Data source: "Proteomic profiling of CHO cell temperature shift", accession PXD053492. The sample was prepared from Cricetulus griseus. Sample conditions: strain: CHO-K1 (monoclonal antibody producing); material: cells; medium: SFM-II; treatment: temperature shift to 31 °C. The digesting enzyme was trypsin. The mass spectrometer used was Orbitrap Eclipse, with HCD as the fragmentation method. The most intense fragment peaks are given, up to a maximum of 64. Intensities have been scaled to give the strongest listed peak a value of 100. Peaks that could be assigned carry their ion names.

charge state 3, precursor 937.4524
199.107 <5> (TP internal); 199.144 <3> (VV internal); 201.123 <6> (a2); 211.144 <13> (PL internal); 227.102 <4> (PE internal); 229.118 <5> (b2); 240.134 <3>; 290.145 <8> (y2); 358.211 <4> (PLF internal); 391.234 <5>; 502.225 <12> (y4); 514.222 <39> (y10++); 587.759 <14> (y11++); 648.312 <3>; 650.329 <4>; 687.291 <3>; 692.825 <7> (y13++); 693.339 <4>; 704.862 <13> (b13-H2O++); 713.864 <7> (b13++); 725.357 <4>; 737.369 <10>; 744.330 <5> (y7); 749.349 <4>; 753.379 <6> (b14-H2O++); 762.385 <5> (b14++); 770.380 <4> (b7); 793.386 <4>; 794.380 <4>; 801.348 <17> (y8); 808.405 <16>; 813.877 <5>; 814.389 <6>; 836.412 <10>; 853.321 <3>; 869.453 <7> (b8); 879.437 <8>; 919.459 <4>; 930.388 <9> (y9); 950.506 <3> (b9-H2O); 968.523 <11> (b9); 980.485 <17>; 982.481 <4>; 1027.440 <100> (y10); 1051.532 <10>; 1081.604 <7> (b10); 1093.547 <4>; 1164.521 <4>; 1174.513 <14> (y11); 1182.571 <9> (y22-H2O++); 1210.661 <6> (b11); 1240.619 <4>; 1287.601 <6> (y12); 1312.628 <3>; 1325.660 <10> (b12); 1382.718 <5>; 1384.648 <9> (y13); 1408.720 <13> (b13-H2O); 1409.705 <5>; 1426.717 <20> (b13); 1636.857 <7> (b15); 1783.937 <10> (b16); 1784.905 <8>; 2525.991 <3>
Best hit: EVLSGFHVVLEDTPLFPEGGGQPDDR 0.99
Molecular formula: C125H188N32O42
Monoisotopic mass: 2809.3559 Da
Intensity explained: 71%
Bonds covered: 16 of 25
From protein: Alanyl-tRNA editing protein Aarsd1 (LOC100752322, G3HLZ7)
Location: 36-61
Species: Cricetulus griseus
Probable second peptide in the scan: EKLC[Carbamidomethyl]YVALDFEQEMATAASSSSLEK (3+), giving y7 at 737.369, b6 at 793.386, y8 at 808.405, y9 at 879.437, y10 at 980.485, y11 at 1051.532